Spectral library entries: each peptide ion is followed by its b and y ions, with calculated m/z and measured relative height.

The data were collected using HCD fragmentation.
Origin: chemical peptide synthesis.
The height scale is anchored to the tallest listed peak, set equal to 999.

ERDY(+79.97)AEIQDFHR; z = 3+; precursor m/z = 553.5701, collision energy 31
> 156.593 (30) y2^2+
> 175.119 (240) y1
> 230.127 (90) y3^2+
> 286.151 (20) b2
> 287.640 (60) y4^2+
> 312.178 (160) y2
> 322.607 (50) b4^2+
> 351.670 (120) y5^2+
> 358.126 (40) b5^2+
> 401.178 (50) b3
> 408.212 (150) y6^2+
> 422.647 (80) b6^2+
> 459.246 (450) y3
> 574.273 (919) y4
> 644.208 (180) b4
> 702.332 (969) y5
> 715.245 (360) b5
> 742.796 (10) b11^2+
> 815.416 (190) y6
> 844.287 (999) b6
> 944.458 (30) y7
> 957.371 (200) b7
> 1085.430 (10) b8
> 1200.457 (30) b9
> 1347.525 (10) b10

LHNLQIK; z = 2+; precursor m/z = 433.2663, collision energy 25
> 147.113 (100) y1
> 251.150 (400) b2
> 260.197 (50) y2
> 303.672 (20) b5^2+
> 365.193 (50) b3
> 376.724 (999) y6^2+
> 388.255 (30) y3
> 478.277 (30) b4
> 501.340 (60) y4
> 606.336 (100) b5
> 615.382 (559) y5
> 719.420 (50) b6
> 752.441 (60) y6

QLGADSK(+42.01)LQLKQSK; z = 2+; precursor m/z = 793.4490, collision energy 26
> 147.113 (170) y1
> 234.145 (180) y2
> 242.150 (480) b2
> 362.203 (220) y3
> 490.298 (440) y4
> 551.335 (559) y9^2+
> 603.382 (410) y5
> 672.878 (909) y12^2+
> 720.396 (150) b13^2+
> 729.420 (579) y13^2+
> 731.441 (190) y6
> 844.525 (250) y7
> 1101.663 (549) y9
> 1216.690 (260) y10
> 1344.748 (999) y12

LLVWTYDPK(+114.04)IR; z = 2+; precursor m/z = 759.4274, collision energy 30
> 175.119 (70) y1
> 227.175 (809) b2
> 326.244 (220) b3
> 512.323 (80) b4
> 596.809 (80) y8^2+
> 613.371 (110) b5
> 627.394 (999) y4
> 742.421 (200) y5
> 905.484 (440) y6
> 1006.532 (719) y7
> 1192.611 (559) y8
> 1291.679 (110) y9

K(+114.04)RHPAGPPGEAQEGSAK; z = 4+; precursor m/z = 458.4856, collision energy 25
> 147.113 (30) y1
> 218.150 (20) y2
> 286.828 (20) b7^3+
> 310.156 (40) y6^2+
> 345.674 (60) y7^2+
> 362.203 (190) y4
> 381.212 (160) b6^2+
> 404.879 (30) b11^3+
> 429.738 (230) b7^2+
> 478.265 (40) b8^2+
> 491.246 (310) y5
> 506.775 (480) b9^2+
> 536.305 (60) b3
> 571.297 (999) b10^2+
> 606.815 (240) b11^2+
> 619.305 (200) y6
> 670.845 (80) b12^2+
> 690.342 (150) y7
> 704.395 (30) b5
> 761.417 (50) b6
> 819.384 (40) y8

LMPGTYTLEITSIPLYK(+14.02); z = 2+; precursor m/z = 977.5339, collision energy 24
> 245.132 (10) b2
> 534.329 (50) y4
> 647.413 (20) y5
> 663.317 (10) b6
> 734.445 (20) y6
> 835.492 (50) y7
> 855.472 (999) y15^2+
> 920.992 (20) y16^2+
> 948.576 (40) y8
> 1077.619 (60) y9
> 1190.703 (30) y10
> 1291.751 (40) y11
> 1454.814 (20) y12
> 1709.936 (20) y15

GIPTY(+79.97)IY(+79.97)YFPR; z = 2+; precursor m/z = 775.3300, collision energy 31
> 171.113 (60) b2
> 175.119 (70) y1
> 272.172 (110) y2
> 419.240 (50) y3
> 582.303 (40) y4
> 641.751 (70) y8^2+
> 690.277 (999) y9^2+
> 825.333 (100) y5
> 938.417 (100) y6
> 1181.447 (130) y7
> 1282.495 (80) y8
> 1379.547 (40) y9

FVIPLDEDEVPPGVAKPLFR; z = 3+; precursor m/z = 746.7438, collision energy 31
> 175.119 (40) y1
> 247.144 (689) b2
> 360.228 (60) b3
> 444.277 (10) y8^2+
> 457.281 (10) b4
> 492.803 (120) y9^2+
> 532.324 (220) y4
> 541.329 (999) y10^2+
> 590.864 (40) y11^2+
> 655.385 (20) y12^2+
> 660.419 (50) y5
> 712.898 (40) y13^2+
> 731.456 (90) y6
> 777.420 (40) y14^2+
> 830.525 (10) y7
> 834.933 (110) y15^2+
> 887.546 (70) y8
> 891.475 (60) y16^2+
> 940.002 (260) y17^2+
> 984.599 (210) y9
> 996.544 (40) y18^2+
> 1081.652 (859) y10
> 1180.720 (50) y11
> 1309.763 (20) y12
> 1424.790 (20) y13
> 1668.859 (10) y15

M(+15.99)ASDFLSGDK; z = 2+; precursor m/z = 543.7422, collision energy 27
> 147.113 (60) y1
> 219.080 (559) b2
> 262.140 (30) y2
> 306.112 (60) b3
> 319.161 (150) y3
> 333.676 (10) y6^2+
> 406.193 (400) y4
> 421.139 (60) b4
> 434.706 (20) y8^2+
> 519.277 (180) y5
> 568.207 (30) b5
> 666.346 (190) y6
> 681.291 (20) b6
> 781.373 (300) y7
> 868.405 (999) y8
> 939.442 (270) y9

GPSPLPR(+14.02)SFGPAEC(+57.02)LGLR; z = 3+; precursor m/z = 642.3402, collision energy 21
> 155.081 (120) b2
> 242.114 (250) b3
> 345.224 (20) y3
> 452.250 (50) b5
> 458.239 (70) y8^2+
> 477.264 (20) b9^2+
> 486.750 (40) y9^2+
> 505.775 (20) b10^2+
> 589.819 (20) b12^2+
> 618.339 (20) y5
> 654.341 (30) b13^2+
> 737.385 (310) y13^2+
> 747.382 (30) y6
> 793.927 (60) y14^2+
> 842.454 (999) y15^2+
> 885.970 (460) y16^2+
> 915.472 (20) y8
> 953.520 (20) b9
> 972.493 (20) y9
> 1010.542 (20) b10

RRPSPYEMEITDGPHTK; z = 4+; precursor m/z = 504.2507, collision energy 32
> 147.113 (30) y1
> 241.640 (10) y4^2+
> 248.160 (30) y2
> 270.150 (60) y5^2+
> 327.664 (20) y6^2+
> 378.188 (40) y7^2+
> 379.209 (40) b6^2+
> 385.219 (30) y3
> 443.730 (380) b7^2+
> 454.227 (40) b11^3+
> 482.272 (30) y4
> 509.250 (300) b8^2+
> 539.294 (160) y5
> 564.771 (20) y10^2+
> 573.772 (999) b9^2+
> 630.314 (120) b10^2+
> 654.321 (150) y6
> 738.351 (60) b12^2+
> 755.368 (200) y7
> 766.862 (20) b13^2+
> 868.452 (40) y8

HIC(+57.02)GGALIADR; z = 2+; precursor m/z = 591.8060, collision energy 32
> 175.119 (200) y1
> 251.150 (390) b2
> 361.183 (30) y3
> 411.181 (30) b3
> 466.735 (20) y9^2+
> 474.267 (10) y4
> 523.277 (20) y10^2+
> 587.351 (20) y5
> 596.261 (20) b6
> 709.345 (30) b7
> 715.410 (30) y7
> 772.431 (190) y8
> 822.429 (20) b8
> 893.466 (10) b9
> 932.462 (999) y9
> 1008.493 (20) b10
> 1045.546 (250) y10

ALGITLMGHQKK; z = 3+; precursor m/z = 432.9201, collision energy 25
> 147.113 (20) y1
> 185.128 (110) b2
> 242.150 (20) b3
> 275.208 (10) y2
> 364.697 (10) y6^2+
> 421.239 (30) y7^2+
> 471.763 (170) y8^2+
> 528.305 (40) y9^2+
> 556.816 (999) y10^2+
> 597.347 (60) y5
> 613.358 (80) y11^2+
> 728.387 (70) y6
> 841.471 (20) y7
> 942.519 (40) y8